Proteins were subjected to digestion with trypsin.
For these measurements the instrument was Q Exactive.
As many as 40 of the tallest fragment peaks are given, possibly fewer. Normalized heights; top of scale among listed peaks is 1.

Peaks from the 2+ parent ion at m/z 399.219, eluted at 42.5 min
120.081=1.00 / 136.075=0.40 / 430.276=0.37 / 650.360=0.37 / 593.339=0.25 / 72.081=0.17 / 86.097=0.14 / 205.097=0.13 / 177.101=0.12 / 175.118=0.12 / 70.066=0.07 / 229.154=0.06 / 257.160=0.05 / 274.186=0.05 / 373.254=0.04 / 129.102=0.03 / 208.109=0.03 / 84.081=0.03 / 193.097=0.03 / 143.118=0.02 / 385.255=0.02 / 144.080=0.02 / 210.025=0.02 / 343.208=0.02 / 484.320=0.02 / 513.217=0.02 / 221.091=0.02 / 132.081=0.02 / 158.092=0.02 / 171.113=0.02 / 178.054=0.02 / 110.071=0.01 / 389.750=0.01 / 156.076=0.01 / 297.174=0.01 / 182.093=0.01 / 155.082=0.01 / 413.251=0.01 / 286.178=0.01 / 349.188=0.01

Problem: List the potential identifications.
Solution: FGYGVVR, confident, 99%

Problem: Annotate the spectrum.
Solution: 120.081 is imm(F) | 136.075 is imm(Y) | 430.276 is y4 | 650.360 is y6 | 593.339 is y5 | 72.081 is imm(V) | 205.097 is b2 | 177.101 is a2 | 175.118 is y1 | 257.160 is y2-NH3 | 274.186 is y2 | 373.254 is y3 | 193.097 is int(GY-CO) | 221.091 is int(GY) | 158.092 is y1-NH3 | 297.174 is y5++ | 413.251 is y4-NH3

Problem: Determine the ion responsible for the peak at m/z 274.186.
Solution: m/z: 274.186 | Ion: y2 | Description: the last 2 residues (VR), charge 1+